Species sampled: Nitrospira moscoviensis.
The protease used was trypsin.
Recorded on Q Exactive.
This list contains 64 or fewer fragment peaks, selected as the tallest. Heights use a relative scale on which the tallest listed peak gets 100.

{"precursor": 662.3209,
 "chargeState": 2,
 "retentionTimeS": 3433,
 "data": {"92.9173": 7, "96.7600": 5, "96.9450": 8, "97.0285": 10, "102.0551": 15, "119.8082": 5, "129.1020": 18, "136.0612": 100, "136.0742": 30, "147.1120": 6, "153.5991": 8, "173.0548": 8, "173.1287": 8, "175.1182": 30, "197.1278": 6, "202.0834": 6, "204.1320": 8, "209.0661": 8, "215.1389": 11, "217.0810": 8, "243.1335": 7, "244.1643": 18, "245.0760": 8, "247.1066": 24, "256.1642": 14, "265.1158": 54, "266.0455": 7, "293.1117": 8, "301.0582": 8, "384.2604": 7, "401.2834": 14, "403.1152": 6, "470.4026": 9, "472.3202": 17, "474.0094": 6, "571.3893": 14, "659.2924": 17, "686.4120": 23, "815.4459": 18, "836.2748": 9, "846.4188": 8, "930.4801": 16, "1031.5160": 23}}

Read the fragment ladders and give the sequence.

The precursor at m/z 662.3209, charge 2+, has a neutral mass of 1322.627 Da.

For the y series, read from the C-terminus and start from water plus a proton (19.018):
y1 175.1182: +156.1004 = R
y3 401.2834: +226.1652 = maybe L/I + L/I
y4 472.3202: +71.0368 = A
y5 571.3893: +99.0691 = V
y6 686.4120: +115.0227 = D
y7 815.4459: +129.0339 = E
y8 930.4801: +115.0342 = D
y9 1031.5160: +101.0359 = T
Last y ion to MH+: 292.12 = a gap that fits E + Y (order open)

The steps fix [gap 292.12]TDEDVA[gap 226.1652]R, where a mass stands for residues that they leave open.

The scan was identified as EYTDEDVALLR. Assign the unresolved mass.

292.12 = EY (calculated 292.106)
226.1652 = LL (calculated 226.168)
Total: 1322.635 Da calculated, 1322.627 Da from the precursor.

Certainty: 99%
Fragment matches: 102.0551 (a(1)); 136.0742 (imm(Y)); 175.1182 (y(1)); 265.1158 (a(2)); 293.1117 (b(2)); 384.2604 (y(3)-NH3); 401.2834 (y(3)); 472.3202 (y(4)); 571.3893 (y(5)); 686.4120 (y(6)); 815.4459 (y(7)); 930.4801 (y(8)); 1031.5160 (y(9))